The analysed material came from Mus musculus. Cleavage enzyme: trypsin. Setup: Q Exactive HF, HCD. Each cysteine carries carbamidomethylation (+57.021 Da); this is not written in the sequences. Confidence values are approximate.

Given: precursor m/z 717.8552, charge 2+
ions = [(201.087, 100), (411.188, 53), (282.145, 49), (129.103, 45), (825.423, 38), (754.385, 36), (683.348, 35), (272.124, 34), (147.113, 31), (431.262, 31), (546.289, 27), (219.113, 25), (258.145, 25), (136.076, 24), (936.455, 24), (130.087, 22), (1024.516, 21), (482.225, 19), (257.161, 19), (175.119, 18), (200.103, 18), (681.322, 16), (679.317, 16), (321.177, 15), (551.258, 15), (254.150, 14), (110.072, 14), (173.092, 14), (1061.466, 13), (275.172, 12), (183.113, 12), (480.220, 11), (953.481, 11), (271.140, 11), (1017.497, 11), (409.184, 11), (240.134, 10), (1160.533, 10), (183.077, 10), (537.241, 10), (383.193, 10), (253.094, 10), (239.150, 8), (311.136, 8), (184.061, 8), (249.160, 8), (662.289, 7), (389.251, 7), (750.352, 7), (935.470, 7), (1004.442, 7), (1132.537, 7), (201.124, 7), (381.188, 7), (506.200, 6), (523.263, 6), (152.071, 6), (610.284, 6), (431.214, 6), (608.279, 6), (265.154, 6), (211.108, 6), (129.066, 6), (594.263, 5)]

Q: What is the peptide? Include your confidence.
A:
* [Gln->pyro-Glu]-QVAEAQAAHDGVQK	99%

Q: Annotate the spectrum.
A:
147.113	y1
275.172	y2
431.262	y4
546.289	y5
683.348	y6
754.385	y7
825.423	y8
953.481	y9
1024.516	y10
211.108	b2
282.145	b3
411.188	b4
482.225	b5
610.284	b6
681.322	b7
1004.442	b10
1061.466	b11
1160.533	b12
129.103	y1-H2O
130.087	y1-NH3
257.161	y2-H2O
258.145	y2-NH3
935.470	y9-H2O
936.455	y9-NH3
183.113	a2
254.150	a3
383.193	a4
1132.537	a12
173.092	int AE-CO
183.077	int AE-H2O
200.103	int AQ
201.087	int AE
253.094	int HD
271.140	int AQA
272.124	int AEA
409.184	int HDGV
110.072	imm(H)